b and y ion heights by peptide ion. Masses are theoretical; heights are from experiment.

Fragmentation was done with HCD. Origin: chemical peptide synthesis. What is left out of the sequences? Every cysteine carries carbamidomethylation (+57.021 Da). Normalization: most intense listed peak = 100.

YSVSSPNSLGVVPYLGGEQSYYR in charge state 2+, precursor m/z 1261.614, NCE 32
• 175.119 4 "y1"
• 251.103 4 "b2"
• 338.182 3 "y2"
• 350.171 1 "b3"
• 501.246 2 "y3"
• 524.235 1 "b5"
• 588.278 4 "y4"
• 666.815 1 "y11(2+)"
• 716.336 7 "y5"
• 716.349 7 "y12(2+)"
• 735.331 1 "b7"
• 794.394 1 "y14(2+)"
• 822.363 1 "b8"
• 845.379 2 "y6"
• 902.400 5 "y7"
• 935.447 1 "b9"
• 959.422 20 "y8"
• 992.468 2 "b10"
• 1000.000 1 "y18(2+)"
• 1072.506 8 "y9"
• 1091.537 2 "b11"
• 1190.605 2 "b12"
• 1235.569 3 "y10"
• 1332.622 100 "y11"
• 1431.690 29 "y12"
• 1530.759 5 "y13"
• 1587.780 23 "y14"
• 1700.864 4 "y15"
• 1787.896 2 "y16"
• 1901.939 1 "y17"
• 1998.992 5 "y18"

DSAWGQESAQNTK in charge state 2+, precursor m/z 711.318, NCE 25
• 147.113 6 "y1"
• 203.066 7 "b2"
• 248.160 9 "y2"
• 274.103 17 "b3"
• 362.203 15 "y3"
• 453.220 2 "y8(2+)"
• 460.183 22 "b4"
• 481.731 1 "y9(2+)"
• 490.262 10 "y4"
• 517.204 10 "b5"
• 561.299 12 "y5"
• 574.770 57 "y10(2+)"
• 610.289 18 "y11(2+)"
• 645.263 5 "b6"
• 648.331 27 "y6"
• 774.305 8 "b7"
• 777.374 31 "y7"
• 905.432 15 "y8"
• 962.454 100 "y9"
• 1060.433 2 "b10"
• 1148.533 17 "y10"
• 1174.476 5 "b11"
• 1219.570 2 "y11"
• 1275.524 2 "b12"

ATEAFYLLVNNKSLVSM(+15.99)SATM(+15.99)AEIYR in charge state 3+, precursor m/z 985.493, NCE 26
• 175.119 83 "y1"
• 302.135 45 "b3"
• 338.182 41 "y2"
• 373.172 30 "b4"
• 451.266 44 "y3"
• 520.240 28 "b5"
• 651.346 29 "y5"
• 796.388 35 "b7"
• 859.926 35 "y15(2+)"
• 899.429 95 "y7"
• 970.466 59 "y8"
• 973.969 34 "y17(2+)"
• 1023.503 80 "y18(2+)"
• 1057.498 90 "y9"
• 1080.045 85 "y19(2+)"
• 1136.587 39 "y20(2+)"
• 1218.119 100 "y21(2+)"
• 1291.566 34 "y11"
• 1564.837 27 "b14"
• 1663.905 38 "b15"

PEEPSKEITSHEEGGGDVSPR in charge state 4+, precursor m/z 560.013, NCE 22
• 175.119 8 "y1"
• 227.103 27 "b2"
• 229.640 9 "y4(2+)"
• 272.172 19 "y2"
• 344.175 8 "y7(2+)"
• 356.145 22 "b3"
• 359.204 85 "y3"
• 399.187 30 "b7(2+)"
• 455.549 49 "b12(3+)"
• 455.729 12 "b8(2+)"
• 458.272 47 "y4"
• 498.563 62 "b13(3+)"
• 517.570 22 "b14(3+)"
• 523.909 13 "y15(3+)"
• 540.230 18 "b5"
• 555.585 14 "b16(3+)"
• 573.299 12 "y5"
• 593.927 100 "b17(3+)"
• 613.773 13 "y12(2+)"
• 618.299 20 "b11(2+)"
• 626.950 17 "b18(3+)"
• 627.969 45 "y18(3+)"
• 630.321 17 "y6"
• 664.297 42 "y13(2+)"
• 668.325 20 "b6"
• 670.984 41 "y19(3+)"
• 687.342 12 "y7"
• 713.998 30 "y20(3+)"
• 720.839 29 "y14(2+)"
• 744.363 33 "y8"
• 747.341 10 "b13(2+)"
• 785.361 35 "y15(2+)"
• 873.406 15 "y9"
• 890.387 43 "b17(2+)"

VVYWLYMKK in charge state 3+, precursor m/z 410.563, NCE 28
• 147.113 50 "y1"
• 199.144 24 "b2"
• 275.208 20 "y2"
• 406.248 14 "y3"
• 516.273 33 "y7(2+)"
• 569.312 48 "y4"
• 682.396 100 "y5"
• 868.475 68 "y6"
• 1031.538 23 "y7"